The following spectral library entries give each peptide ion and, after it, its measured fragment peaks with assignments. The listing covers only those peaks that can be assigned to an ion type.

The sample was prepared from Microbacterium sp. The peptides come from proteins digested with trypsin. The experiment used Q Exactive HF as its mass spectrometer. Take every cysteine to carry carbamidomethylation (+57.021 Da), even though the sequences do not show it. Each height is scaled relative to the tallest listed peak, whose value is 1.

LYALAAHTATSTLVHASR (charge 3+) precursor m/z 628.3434
136.076:1.00 immonium Y
175.118:0.32 y1
185.128:0.08 AL internal
209.103:0.20 AH internal
249.160:0.67 a2
256.165:0.07 ALA internal
262.151:0.06 y2
277.154:0.24 b2
333.188:0.09 y3
348.193:0.19 b3
470.246:0.24 y4
569.318:0.10 y5
870.473:0.06 y8
971.530:0.10 y9
1042.559:0.11 y10
1143.619:0.18 y11
P(correct): 95%
Runners-up: LYALAAHTASTTLVHASR (confidence 5%)

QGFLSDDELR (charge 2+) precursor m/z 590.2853
84.045:0.15 immonium E-H2O
86.097:1.00 immonium L/I
101.071:0.14 a1
102.055:0.02 immonium E
120.081:0.55 immonium F
158.093:0.10 a2
168.077:0.38 b2-H2O
169.061:0.06 b2-NH3
173.129:0.02 LS-CO internal
175.119:0.23 y1
183.114:0.04 LS-H2O internal
186.087:0.17 b2
201.124:0.05 LS internal
271.178:0.03 y2-NH3
288.203:0.24 y2
305.161:0.02 a3
315.144:0.11 b3-H2O
316.128:0.14 b3-NH3
318.094:0.01 SDD internal
333.155:0.23 b3
417.246:0.16 y3
428.232:0.05 b4-H2O
447.135:0.02 SDDE internal
532.274:0.20 y4
581.279:0.07 parent-H2O 2+
630.288:0.03 b6-H2O
647.300:0.24 y5
716.318:0.03 y6-H2O
734.331:0.91 y6
829.402:0.01 y7-H2O
847.415:0.36 y7
874.362:0.04 b8-H2O
994.482:0.20 y8
1051.502:0.12 y9
P(correct): 99%

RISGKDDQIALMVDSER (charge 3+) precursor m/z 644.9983
157.133:0.05 IA-CO internal
175.119:0.33 y1
185.128:0.07 IA internal
270.192:0.16 b2
357.223:0.05 b3
391.193:0.37 y3
414.246:0.16 b4
506.219:0.21 y4
542.339:0.06 b5
605.290:0.35 y5
657.368:0.07 b6
736.329:0.65 y6
754.380:0.05 b7-H2O
772.394:0.17 b7
849.415:0.60 y7
900.456:0.08 b8
920.451:1.00 y8
1033.533:0.15 y9
P(correct): 99%